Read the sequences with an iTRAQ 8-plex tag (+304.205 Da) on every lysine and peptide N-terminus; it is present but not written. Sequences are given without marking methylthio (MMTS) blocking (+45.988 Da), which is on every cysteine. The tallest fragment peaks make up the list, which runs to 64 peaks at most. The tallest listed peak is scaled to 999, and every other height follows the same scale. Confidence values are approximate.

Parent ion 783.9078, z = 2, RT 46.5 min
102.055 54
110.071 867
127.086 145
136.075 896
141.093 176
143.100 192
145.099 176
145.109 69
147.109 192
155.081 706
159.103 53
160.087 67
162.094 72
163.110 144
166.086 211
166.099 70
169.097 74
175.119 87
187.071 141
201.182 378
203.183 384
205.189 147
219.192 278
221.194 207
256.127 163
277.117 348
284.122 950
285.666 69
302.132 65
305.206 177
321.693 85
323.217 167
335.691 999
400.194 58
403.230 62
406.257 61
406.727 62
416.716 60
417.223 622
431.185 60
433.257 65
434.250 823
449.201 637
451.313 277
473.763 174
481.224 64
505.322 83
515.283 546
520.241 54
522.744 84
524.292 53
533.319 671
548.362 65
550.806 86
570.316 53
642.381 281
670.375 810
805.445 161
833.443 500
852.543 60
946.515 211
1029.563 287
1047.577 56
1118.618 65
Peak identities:
- 284.122: internal PGE
- 136.075: imm Y
- 110.071: imm H
- 434.250: b1+
- 670.375: b3+
- 155.081: internal PG
- 533.319: b2+
- 449.201: y4+
- 515.283: b6-H2O++
- 833.443: b4+
- 277.117: y2-H2O+
- 1029.563: b6-H2O+
- 642.381: a3+
- 166.086: y1+
- 946.515: b5+
- 473.763: b5++
- 805.445: a4+
- 127.086: internal PG-CO
- 187.071: internal GE
- 550.806: b7-H2O++
- 505.322: a2+
- 169.097: internal AP
- 1118.618: b7+
- 406.257: a1+
- 431.185: y4-H2O+
- 400.194: internal VHY
- 1047.577: b6+
- 102.055: imm E
- 520.241: y5+
- 524.292: b6++
Sequences that fit:
1. EVHYITAPGEF (firm, 99%)
Calculated mass: 1565.8033 Da | Share of listed intensity explained: 63% | Cleavages seen: 8 of 10 | Precursor neutral mass: 1565.801 Da | Cleavage: one end was not made by the enzyme

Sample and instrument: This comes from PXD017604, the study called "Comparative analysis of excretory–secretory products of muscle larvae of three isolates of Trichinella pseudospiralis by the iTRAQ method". The sample analysed here came from Trichinella pseudospiralis. Sample details: material: excretory-secretory products of muscle larvae; time: muscle larva stage; isolates mixed: USA, Australia, Russia (2 channels each). The proteins were cleaved with trypsin. The mass spectrometer used for acquisition was Q Exactive.